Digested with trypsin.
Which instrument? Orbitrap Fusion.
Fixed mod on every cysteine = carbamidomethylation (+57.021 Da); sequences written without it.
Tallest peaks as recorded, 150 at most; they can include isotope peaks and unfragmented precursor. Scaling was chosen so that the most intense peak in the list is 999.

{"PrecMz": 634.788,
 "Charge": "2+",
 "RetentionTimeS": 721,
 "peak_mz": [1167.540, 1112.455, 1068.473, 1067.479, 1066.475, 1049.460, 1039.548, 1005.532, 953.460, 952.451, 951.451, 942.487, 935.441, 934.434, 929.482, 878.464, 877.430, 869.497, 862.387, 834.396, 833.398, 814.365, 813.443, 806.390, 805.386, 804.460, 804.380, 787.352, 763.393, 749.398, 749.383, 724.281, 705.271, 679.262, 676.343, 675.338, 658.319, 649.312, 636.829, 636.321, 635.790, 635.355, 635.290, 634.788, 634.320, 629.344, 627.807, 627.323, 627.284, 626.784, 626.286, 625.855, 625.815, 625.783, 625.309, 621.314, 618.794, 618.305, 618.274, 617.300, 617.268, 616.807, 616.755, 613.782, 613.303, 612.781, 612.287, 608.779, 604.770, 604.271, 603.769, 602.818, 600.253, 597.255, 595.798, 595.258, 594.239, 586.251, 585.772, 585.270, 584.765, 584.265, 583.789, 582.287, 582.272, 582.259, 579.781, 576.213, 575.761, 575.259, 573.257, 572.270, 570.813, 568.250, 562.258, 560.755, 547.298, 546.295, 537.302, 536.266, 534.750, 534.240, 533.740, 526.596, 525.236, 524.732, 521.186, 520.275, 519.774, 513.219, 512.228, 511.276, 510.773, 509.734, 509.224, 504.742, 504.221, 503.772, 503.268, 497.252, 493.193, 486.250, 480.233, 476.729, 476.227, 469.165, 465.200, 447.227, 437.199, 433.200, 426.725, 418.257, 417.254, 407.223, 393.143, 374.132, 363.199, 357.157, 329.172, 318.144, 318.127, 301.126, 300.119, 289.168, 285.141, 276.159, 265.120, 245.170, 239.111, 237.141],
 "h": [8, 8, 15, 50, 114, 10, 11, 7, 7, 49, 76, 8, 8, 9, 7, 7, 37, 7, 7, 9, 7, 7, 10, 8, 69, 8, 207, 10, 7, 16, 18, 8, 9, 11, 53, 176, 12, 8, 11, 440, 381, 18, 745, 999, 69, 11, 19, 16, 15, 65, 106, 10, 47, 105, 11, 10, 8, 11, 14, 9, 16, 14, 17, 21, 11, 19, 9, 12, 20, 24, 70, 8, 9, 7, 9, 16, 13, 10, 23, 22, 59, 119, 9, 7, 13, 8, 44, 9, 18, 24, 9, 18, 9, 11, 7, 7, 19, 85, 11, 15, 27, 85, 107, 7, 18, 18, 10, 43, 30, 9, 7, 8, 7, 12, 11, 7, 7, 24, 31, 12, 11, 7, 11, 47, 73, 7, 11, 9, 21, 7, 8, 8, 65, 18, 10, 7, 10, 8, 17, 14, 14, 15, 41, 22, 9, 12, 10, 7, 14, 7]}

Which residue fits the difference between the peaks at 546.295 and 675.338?
The step is 129.043; glutamate (E) has residue mass 129.043 and matches it.

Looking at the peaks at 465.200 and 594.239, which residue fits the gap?
The residue mass of glutamate (E) is 129.043, which matches the gap of 129.039.

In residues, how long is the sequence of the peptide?
Peptide length = 10 residues.

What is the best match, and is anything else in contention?
1. TTDFEEEKNR [99%]

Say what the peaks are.
- 634.788: parent(2+)
- 635.290: parent(2+) M+1
- 635.790: parent(2+) M+2
- 804.380: y6
- 675.338: y5
- 584.265: y9(2+)
- 1066.475: y8
- 533.740: y8(2+)
- 626.286: parent-H2O(2+) M+1
- 625.783: parent-H2O(2+)
- 546.295: y4
- 534.240: y8(2+) M+1
- 951.451: y7
- 476.227: y7(2+)
- 805.386: y6 M+1
- 626.784: parent-H2O(2+) M+2
- 417.254: y3
- 584.765: y9(2+) M+1
- 676.343: y5 M+1
- 1067.479: y8 M+1
- 952.451: y7 M+1
- 476.729: y7(2+) M+1
- 300.119: b3-H2O
- 575.259: y9-H2O(2+)
- 585.772: y9(2+) M+3
- 585.270: y9(2+) M+2
- 437.199: a4
- 547.298: y4 M+1
- 524.732: y8-H2O(2+)
- 525.236: y8-H2O(2+) M+1
- 575.761: y9-H2O(2+) M+1
- 329.172: y5-H2O(2+)
- 627.284: parent-H2O(2+) M+3
- 318.127: b3
- 594.239: b5
- 658.319: y5-NH3
- 465.200: b4
- 493.193: internal TDFE
- 521.186: internal DFEE
- 787.352: y6-NH3
- 1049.460: y8-NH3
- 934.434: y7-NH3
- 705.271: b6-H2O
- 806.390: y6 M+2
- 935.441: y7-NH3 M+1
- 418.257: y3 M+1
- 953.460: y7 M+2

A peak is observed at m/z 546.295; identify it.
That peak, m/z 546.295, is y4: the last 4 residues (EKNR), charge 1+.